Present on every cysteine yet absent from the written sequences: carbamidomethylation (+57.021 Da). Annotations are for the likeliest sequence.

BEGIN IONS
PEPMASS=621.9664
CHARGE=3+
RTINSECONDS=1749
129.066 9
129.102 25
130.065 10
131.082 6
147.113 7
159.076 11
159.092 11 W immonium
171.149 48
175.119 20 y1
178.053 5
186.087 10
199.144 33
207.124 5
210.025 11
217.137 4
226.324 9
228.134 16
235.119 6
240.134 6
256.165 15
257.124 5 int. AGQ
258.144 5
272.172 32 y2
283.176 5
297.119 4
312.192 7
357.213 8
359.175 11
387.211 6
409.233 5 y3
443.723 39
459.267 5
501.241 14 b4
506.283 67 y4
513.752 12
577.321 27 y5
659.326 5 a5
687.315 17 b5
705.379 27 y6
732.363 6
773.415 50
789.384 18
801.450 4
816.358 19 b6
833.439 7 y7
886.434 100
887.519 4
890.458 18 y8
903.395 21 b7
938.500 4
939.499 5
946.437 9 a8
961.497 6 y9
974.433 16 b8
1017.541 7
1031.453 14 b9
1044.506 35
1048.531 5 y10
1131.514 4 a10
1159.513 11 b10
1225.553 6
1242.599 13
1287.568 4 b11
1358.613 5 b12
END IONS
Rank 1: SRQEWESAGQQAPHPR
Probability: 99%
Mods: none | Formula: C78H118N28O26 | Precursor error: +0.1 ppm | Bond coverage: 12 of 15 | Source protein: Drebrin-like protein (Dbnl, Q9JHL4)
Further peaks fit a co-eluting peptide: GGIMLPEKSQGK [z=2] - y1 147.113 | b3 228.134 | b4 359.175 | y7 773.415 | y9 1017.541

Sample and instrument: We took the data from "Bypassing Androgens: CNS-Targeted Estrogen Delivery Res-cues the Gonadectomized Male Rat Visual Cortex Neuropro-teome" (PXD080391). The sample material stems from Rattus norvegicus. Recorded for this sample: strain: Brown Norway; material: visual cortex. Protease used: trypsin. Tandem mass spectra were obtained on Orbitrap Exploris 480.